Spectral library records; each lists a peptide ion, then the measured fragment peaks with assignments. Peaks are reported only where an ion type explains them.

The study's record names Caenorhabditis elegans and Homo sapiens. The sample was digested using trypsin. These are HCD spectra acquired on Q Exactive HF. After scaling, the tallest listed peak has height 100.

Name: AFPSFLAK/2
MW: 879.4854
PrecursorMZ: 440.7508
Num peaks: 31
70.066 47 P immonium
84.081 8 K-NH3 immonium
86.097 34 L/I immonium
120.081 100 F immonium
129.102 12 y1-H2O
130.087 6 y1-NH3
147.113 14 y1
157.097 6 internal-PS-CO
157.133 5 internal-LA-CO
167.082 5 internal-PS-H2O
185.092 10 internal-PS
185.129 2 internal-LA
191.118 79 a2
200.140 3 y2-H2O
201.123 1 y2-NH3
218.150 12 y2
219.113 9 b2
233.166 2 internal-FL-CO
235.108 3 internal-SF
261.160 3 internal-FL
314.148 13 internal-FPS-H2O
331.233 8 y3
331.697 26 y6^2
332.160 20 internal-FPS
348.193 4 internal-SFL
403.197 1 b4
445.244 10 internal-PSFL
478.301 7 y4
516.283 3 internal-PSFLA
565.335 18 y5
662.388 23 y6
Certainty: almost certain, 99%

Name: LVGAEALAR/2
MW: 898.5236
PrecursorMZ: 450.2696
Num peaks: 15
72.081 41 V immonium
84.045 10 E-H2O immonium
86.097 100 L/I immonium
102.055 9 E immonium
112.087 3 R-NH3 immonium
158.092 5 y1-NH3
175.119 18 y1
185.165 44 a2
213.160 6 b2
270.181 3 b3
430.280 5 y4
559.319 3 y5
630.355 3 y6
687.379 34 y7
786.455 4 y8
Certainty: almost certain, 98%